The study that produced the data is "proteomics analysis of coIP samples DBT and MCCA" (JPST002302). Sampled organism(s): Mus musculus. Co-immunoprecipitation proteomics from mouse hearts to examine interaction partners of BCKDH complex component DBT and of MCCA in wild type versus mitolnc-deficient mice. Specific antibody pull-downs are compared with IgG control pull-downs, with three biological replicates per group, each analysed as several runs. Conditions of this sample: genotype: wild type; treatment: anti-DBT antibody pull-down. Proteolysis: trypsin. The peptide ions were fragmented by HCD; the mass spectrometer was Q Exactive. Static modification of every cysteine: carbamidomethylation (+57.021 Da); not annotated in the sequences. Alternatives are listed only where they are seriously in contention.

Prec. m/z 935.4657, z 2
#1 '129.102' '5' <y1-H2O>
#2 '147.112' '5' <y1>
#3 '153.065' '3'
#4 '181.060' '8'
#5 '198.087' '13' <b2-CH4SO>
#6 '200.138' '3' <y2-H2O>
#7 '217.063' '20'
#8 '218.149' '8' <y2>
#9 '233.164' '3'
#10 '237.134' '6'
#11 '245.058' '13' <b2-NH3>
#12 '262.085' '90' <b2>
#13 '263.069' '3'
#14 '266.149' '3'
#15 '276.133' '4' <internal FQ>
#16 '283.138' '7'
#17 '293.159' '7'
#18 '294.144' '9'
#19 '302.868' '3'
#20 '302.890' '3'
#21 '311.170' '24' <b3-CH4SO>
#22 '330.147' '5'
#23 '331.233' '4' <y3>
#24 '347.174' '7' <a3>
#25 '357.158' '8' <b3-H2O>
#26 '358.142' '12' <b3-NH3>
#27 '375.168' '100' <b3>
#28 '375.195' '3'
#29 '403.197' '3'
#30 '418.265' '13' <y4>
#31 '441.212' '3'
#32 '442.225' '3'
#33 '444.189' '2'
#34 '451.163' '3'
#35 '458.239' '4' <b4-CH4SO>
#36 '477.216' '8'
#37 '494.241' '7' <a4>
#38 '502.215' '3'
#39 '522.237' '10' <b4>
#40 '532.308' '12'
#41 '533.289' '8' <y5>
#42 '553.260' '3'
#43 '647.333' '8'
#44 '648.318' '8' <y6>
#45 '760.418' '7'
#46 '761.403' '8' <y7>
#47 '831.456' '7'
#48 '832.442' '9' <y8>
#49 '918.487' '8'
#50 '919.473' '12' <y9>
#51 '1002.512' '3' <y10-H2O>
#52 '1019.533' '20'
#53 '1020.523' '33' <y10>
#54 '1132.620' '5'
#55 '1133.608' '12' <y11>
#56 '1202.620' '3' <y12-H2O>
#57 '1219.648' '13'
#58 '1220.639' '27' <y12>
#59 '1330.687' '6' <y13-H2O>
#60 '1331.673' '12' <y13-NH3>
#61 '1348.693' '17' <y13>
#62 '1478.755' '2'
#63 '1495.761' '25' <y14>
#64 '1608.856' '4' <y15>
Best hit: M[Oxidation]NLFQSITSALDN[Deamidated]SLAK (leaning) / M[Oxidation]NLFQ[Deamidated]SITSALDNSLAK (doubtful)
The fragments leave the site open.
From protein: 2-oxoisovalerate dehydrogenase subunit beta, mitochondrial (Bckdhb, Q6P3A8)
Organism: Mus musculus
Observed mass: 1868.917 Da